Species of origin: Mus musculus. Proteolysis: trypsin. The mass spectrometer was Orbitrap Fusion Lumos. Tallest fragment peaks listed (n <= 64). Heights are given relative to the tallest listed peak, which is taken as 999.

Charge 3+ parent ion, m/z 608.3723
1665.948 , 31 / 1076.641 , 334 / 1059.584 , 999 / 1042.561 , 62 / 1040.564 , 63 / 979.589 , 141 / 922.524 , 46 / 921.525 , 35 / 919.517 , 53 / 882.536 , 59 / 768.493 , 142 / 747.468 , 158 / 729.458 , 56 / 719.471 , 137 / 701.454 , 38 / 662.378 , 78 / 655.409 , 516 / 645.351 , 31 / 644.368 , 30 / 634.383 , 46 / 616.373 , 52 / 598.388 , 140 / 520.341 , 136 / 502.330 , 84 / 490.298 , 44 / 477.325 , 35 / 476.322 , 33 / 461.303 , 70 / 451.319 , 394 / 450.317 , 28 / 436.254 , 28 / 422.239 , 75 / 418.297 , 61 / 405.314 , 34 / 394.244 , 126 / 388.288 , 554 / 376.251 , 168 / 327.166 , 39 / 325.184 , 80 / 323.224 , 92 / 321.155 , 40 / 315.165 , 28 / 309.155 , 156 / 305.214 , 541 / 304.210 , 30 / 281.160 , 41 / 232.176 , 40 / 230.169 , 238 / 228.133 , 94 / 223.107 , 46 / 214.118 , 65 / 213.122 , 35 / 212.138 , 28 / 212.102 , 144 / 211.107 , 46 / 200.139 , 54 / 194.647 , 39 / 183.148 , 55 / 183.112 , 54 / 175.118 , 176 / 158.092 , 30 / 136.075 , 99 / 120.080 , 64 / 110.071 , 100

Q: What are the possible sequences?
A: {"LNSK[+304.2071]PPNIGFK[+304.2071]": "firm"}

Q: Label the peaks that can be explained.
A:
immonium F 120.080
a2 200.139
b2-NH3 211.107
b2 228.133
intact tag 305.214
internal-PPN 309.155
b3 315.165
internal-PNI 325.184
internal-PPNI 422.239
y1 451.319
y6(2+) 490.298
y2 598.388
internal-NSK[+304.2071]-H2O 616.373
internal-NSK[+304.2071] 634.383
y3 655.409
a4 719.471
b4-H2O 729.458
b4 747.468
y4 768.493
y5 882.536
y6 979.589
y7 1076.641

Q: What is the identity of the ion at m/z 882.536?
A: m/z: 882.536 | Ion: y5 | Description: the last 5 residues (NIGFK), charge 1+

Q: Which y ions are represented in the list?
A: y1, y2, y3, y4, y5, y6 and y7.

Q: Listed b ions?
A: b2, b3 and b4.